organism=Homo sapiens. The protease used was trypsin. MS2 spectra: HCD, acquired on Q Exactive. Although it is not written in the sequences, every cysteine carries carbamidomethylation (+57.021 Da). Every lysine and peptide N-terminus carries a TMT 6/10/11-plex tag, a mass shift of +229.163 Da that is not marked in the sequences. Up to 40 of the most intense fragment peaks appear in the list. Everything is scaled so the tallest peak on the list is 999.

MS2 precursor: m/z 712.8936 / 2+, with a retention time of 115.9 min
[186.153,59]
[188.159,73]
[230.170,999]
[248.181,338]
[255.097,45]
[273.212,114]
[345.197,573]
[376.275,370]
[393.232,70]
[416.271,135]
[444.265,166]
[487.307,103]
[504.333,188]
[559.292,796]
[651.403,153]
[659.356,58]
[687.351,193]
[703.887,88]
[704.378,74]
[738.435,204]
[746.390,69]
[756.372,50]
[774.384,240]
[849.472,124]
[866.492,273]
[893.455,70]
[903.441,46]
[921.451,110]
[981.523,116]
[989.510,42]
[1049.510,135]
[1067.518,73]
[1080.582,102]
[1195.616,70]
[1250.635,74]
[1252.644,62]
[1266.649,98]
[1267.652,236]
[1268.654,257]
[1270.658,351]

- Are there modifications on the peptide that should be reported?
  Negative.

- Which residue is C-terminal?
  Residue: lysine (K).

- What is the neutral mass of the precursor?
  Take the m/z, subtract 1.00728, multiply what remains by 2, and you get 1423.773 Da.

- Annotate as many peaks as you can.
  whole tag at 230.170 | b(3) at 559.292 | b(1) at 345.197 | y(1) at 376.275 | y(5) at 866.492 | b(5) at 774.384 | y(4) at 738.435 | b(4) at 687.351 | y(2) at 504.333 | b(2) at 444.265 | y(3) at 651.403 | a(2) at 416.271 | b(7) at 1049.510 | y(5)-NH3 at 849.472 | y(6) at 981.523 | b(6) at 921.451 | y(2)-NH3 at 487.307 | y(7) at 1080.582 | precursor-H2O^2 at 703.887 | precursor-NH3^2 at 704.378 | a(6) at 893.455 | a(5) at 746.390 | a(4) at 659.356 | b(5)-H2O at 756.372 | b(6)-H2O at 903.441

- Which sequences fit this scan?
  DVDQSFQK, probability 0.99

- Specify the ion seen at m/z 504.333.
  m/z 504.333 corresponds to y(2), i.e. the last 2 residues (QK), charge 1+.

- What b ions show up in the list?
  b1, b2, b3, b4, b5, b6 and b7.